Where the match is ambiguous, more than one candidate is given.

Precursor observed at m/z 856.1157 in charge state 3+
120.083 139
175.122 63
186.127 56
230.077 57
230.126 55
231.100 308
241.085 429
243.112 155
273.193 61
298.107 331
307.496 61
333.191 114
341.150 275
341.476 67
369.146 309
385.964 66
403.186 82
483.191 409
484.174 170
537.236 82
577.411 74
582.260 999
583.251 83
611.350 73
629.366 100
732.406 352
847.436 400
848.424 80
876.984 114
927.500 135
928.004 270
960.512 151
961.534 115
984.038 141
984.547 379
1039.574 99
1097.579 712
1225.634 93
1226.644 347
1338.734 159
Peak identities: 175.122 y1, 333.191 y3, 732.406 y7, 847.436 y8, 960.512 y9, 1097.579 y10, 1225.634 y11, 1338.734 y12, 876.984 y16²⁺, 927.500 y17²⁺, 984.038 y18²⁺, 241.085 b2-H2O, 298.107 b3-H2O, 369.146 b4-H2O, 483.191 b5-H2O, 484.174 b5-NH3, 582.260 b6-H2O, 583.251 b6-NH3, 231.100 a2, 243.112 int. GAN, 403.186 int. TTEA, 928.004 y17²⁺ M+1
Plausible peptides: {"EEGANVLTTEALLQHLDSALQASR": "90%"}
PTMs: none
Monoisotopic mass: 2565.3035 Da
Protein match: Protein patched homolog 1 (PTCH1, Q13635)
Taxon: Homo sapiens
Neutral mass: 2565.325 Da

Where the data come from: Sampled organism(s): Homo sapiens. Digestion protease: trypsin. The fragmentation method was HCD.